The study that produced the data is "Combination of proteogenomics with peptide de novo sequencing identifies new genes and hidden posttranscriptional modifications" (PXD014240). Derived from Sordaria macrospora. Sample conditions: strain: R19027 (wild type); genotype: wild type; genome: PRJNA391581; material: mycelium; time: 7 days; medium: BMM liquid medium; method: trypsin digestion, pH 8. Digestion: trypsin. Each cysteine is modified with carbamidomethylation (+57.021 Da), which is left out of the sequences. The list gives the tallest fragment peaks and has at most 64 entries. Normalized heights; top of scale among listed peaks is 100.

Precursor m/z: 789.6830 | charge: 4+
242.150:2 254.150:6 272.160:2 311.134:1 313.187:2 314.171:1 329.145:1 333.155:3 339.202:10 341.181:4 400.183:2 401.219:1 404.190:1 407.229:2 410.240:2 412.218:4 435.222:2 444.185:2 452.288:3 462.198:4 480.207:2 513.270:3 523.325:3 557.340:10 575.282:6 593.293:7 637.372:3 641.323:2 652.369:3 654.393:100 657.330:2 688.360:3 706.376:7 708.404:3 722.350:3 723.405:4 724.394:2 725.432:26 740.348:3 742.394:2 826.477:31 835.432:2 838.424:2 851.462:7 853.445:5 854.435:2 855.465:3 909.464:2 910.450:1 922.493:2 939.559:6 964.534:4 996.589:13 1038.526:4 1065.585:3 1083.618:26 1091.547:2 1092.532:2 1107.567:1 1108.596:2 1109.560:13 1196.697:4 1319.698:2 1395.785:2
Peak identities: int(IQ) 242.15; b3-H2O 254.15; b3 272.16; int(EAQ-H2O) 311.13; int(QLA) 313.19; int(LAE) 314.17; int(EAQ) 329.15; int(FGQ) 333.16; int(PIQ) 339.20; int(AEAQ) 400.18; int(FGQA) 404.19; a4 407.23; int(QAPI) 410.24; b4 435.22; int(PIQL) 452.29; int(PIQLA) 523.33; y5 557.34; b6-H2O 575.28; b6 593.29; y6-NH3 637.37; int(PIQLAE) 652.37; y6 654.39; b7-H2O 688.36; b7 706.38; y7-NH3 708.40; y7 725.43; y8 826.48; b8-H2O 835.43; b8 853.45; y9 939.56; y10 996.59; b10 1038.53; y11 1083.62; b11-H2O 1091.55; b11-NH3 1092.53; b11 1109.56; y12 1196.70; b13 1319.70; y14 1395.79
Rank 1: ISAYSALFGQAPIQLAEAQISGLTAPPATLR
Estimated confidence: 99%
Runners-up: -
Molecular formula: C143H231N37O43
Monoisotopic mass: 3154.7026 Da
Explained intensity: 83%
Bonds covered: 17 of 30
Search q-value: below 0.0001
Source protein: Probable acetate kinase (SMACR_04303, A0A8S8ZY34)
Position in protein: 38-68
Neutral mass: 3154.703 Da
Residues the ladder does not order: I1-A3, S5-A6, G9-Q10, P12-I13, Q14-E17, A18-Q19, P27-R31